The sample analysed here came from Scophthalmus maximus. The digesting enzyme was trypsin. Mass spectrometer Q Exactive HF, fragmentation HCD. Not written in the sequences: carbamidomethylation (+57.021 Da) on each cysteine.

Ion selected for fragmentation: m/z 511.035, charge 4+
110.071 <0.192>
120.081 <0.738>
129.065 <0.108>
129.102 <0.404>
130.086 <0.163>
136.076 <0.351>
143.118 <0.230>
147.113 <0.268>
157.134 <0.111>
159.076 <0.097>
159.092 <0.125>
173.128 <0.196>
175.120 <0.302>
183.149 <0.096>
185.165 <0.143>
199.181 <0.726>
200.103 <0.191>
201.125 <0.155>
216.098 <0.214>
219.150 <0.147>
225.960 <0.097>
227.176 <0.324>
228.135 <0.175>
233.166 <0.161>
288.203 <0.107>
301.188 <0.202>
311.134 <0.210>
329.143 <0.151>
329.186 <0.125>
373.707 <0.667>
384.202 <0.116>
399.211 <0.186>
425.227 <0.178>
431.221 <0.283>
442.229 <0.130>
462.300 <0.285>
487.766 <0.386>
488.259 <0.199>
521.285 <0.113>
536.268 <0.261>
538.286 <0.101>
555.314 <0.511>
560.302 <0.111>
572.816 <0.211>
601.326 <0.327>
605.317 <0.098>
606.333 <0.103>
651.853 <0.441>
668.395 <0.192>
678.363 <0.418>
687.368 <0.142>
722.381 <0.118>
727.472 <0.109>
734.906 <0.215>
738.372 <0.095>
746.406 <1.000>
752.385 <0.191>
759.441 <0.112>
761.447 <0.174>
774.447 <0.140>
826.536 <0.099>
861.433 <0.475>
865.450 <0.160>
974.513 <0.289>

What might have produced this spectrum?
LLEAQIATGGIIDPIHSHR
How sure: 0.99

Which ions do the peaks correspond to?
175.120,y1
399.211,y3
536.268,y4
746.406,y6
373.707,y6++
861.433,y7
431.221,y7++
974.513,y8
487.766,y8++
572.816,y10++
601.326,y11++
651.853,y12++
687.368,y13++
227.176,b2
555.314,b5
668.395,b6
678.363,y13-H2O++
734.906,y14-H2O++
538.286,b5-NH3
199.181,a2
159.076,int TG
200.103,int AQ
216.098,int TGG
228.135,int GGI
311.134,int EAQ-H2O
329.143,int EAQ
442.229,int LEAQ
110.071,immonium H

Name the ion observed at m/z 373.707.
At m/z 373.707: y6++, corresponding to the last 6 residues (PIHSHR), charge 2+.

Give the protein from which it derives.
Epiplakin-like (A0A8D3CZX9), residues 1390 to 1408 (not unique: other genes encoding it, 1).